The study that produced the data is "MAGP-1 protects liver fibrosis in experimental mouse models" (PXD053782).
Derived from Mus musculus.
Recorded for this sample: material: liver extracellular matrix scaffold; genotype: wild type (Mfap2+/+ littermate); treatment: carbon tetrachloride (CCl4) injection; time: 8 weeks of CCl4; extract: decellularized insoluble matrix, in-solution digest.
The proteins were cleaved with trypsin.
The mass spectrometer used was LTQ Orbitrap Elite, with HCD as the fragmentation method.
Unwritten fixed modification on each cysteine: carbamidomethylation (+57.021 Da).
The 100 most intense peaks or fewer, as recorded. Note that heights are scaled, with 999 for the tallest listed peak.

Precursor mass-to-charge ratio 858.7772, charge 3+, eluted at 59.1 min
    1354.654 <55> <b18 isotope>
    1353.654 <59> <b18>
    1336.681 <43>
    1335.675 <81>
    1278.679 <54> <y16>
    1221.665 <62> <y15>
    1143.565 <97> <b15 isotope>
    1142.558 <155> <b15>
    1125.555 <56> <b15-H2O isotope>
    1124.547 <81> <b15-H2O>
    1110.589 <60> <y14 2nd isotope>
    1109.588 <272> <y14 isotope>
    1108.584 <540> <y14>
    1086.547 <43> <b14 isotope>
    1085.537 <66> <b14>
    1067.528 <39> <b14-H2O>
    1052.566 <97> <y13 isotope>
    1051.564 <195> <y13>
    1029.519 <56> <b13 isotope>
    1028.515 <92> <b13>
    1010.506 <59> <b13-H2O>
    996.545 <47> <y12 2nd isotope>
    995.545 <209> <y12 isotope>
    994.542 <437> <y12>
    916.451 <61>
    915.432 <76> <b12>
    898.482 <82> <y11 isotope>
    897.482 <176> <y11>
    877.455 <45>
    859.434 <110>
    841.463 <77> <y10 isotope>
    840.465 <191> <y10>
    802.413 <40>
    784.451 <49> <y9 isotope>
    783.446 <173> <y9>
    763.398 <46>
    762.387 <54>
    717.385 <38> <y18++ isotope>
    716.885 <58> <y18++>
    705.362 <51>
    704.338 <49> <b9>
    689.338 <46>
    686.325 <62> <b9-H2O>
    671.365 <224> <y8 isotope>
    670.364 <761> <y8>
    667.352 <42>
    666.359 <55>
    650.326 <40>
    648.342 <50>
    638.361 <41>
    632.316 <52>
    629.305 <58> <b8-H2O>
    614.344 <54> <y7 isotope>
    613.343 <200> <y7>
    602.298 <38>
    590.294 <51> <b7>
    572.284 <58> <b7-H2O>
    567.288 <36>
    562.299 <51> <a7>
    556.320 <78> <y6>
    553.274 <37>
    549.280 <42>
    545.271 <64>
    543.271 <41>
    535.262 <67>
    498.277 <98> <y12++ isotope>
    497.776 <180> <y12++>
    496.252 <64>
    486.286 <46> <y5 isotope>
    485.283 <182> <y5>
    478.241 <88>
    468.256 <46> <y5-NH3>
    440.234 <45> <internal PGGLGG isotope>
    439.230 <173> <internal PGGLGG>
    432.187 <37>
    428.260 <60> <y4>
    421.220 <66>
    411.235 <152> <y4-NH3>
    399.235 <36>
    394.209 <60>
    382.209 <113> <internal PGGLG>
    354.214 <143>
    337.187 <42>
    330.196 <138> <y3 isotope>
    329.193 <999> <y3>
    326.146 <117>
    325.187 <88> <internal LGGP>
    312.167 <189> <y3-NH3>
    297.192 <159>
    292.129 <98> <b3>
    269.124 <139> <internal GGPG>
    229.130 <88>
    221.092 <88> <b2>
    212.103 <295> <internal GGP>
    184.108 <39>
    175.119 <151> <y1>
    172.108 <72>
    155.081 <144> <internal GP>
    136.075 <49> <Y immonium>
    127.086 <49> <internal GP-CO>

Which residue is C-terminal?
Arginine (R)

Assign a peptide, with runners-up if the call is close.
  YGAAGGLGGPGGLGGPGGLGGPGGLGGAGVPGR (prob. 99%)

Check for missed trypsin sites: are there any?
No.

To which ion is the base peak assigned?
The peak at m/z 329.193 belongs to y3, i.e. the last 3 residues (PGR), charge 1+.